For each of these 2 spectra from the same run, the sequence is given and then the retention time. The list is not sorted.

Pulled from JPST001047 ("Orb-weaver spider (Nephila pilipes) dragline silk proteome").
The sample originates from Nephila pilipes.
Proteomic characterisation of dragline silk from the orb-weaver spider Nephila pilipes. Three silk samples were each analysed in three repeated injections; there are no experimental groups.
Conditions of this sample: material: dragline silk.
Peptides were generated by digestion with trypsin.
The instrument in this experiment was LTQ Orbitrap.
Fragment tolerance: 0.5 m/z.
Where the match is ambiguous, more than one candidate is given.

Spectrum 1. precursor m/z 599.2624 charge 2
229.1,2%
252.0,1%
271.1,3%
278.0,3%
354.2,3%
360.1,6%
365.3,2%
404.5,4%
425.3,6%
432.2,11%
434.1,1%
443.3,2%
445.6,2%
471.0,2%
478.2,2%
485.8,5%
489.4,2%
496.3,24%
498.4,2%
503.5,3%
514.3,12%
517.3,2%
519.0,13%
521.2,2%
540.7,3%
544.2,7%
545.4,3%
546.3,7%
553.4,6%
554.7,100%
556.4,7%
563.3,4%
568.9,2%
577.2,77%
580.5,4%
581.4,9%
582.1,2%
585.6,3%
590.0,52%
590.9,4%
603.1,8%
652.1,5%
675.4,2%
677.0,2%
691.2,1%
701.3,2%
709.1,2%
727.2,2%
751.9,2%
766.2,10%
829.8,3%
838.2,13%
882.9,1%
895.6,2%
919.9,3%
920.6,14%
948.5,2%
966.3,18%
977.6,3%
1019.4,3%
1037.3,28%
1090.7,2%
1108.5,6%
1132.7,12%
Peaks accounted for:
- y5, 360.1
- y7 +GE, 546.3
- y8 +G, 603.1
- y9 +Y, 766.2
- y11 +PG, 920.6
- y12 +G, 977.6
- b3 +GYG, 278.0
- b5 +PG, 432.2
- b7 +YG, 652.1
- b9 +GE, 838.2
- b11 +GA, 966.3
- b12 +A, 1037.3
- b13 +A, 1108.5
- b6-18, 577.2
- b11-18, 948.5
- b12-18, 1019.4
- precursor-18^2+, 590.0
Peptide candidates: {"GYGPGYGGEGAAAA": "almost certain"}
tR = 39.9 min

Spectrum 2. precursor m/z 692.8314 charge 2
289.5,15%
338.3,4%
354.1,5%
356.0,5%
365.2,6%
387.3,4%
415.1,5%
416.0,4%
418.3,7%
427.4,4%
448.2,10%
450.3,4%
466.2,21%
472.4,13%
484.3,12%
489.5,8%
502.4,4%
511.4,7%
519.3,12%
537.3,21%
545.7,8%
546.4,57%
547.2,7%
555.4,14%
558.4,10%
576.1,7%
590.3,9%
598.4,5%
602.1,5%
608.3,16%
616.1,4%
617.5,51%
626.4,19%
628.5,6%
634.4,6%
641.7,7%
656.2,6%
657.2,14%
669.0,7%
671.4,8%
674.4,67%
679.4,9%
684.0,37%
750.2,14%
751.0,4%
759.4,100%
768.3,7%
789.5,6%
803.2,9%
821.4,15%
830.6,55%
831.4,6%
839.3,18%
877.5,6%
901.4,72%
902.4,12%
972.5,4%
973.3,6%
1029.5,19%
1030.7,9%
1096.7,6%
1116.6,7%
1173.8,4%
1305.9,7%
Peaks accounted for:
- y3 +GGR, 289.5
- y4 +E, 418.3
- y5 +A, 489.5
- y6 +G, 546.4
- y7 +A, 617.5
- y9 +AA, 759.4
- y10 +A, 830.6
- y11 +A, 901.4
- y12 +A, 972.5
- y13 +G, 1029.5
- y14 +S, 1116.6
- y15 +G, 1173.8
- y16^2+ +G, 616.1
- b7, 484.3
- b8 +A, 555.4
- b9 +A, 626.4
- b11 +AA, 768.3
- b12 +A, 839.3
- b15 +GAE, 1096.7
- y5-17, 472.4
- y8-17, 671.4
- b5-18, 338.3
- b7-18, 466.2
- b8-18, 537.3
- b9-18, 608.3
- b10-18, 679.4
- b11-18, 750.2
- b12-18, 821.4
- a9, 598.4
- precursor-18^2+, 684.0
- y10 M+1, 831.4
- y11 M+1, 902.4
- y13 M+1, 1030.7
Peptide candidates: {"PGGGSGAAAAAAGAEGGR": "almost certain"}
tR = 29.3 min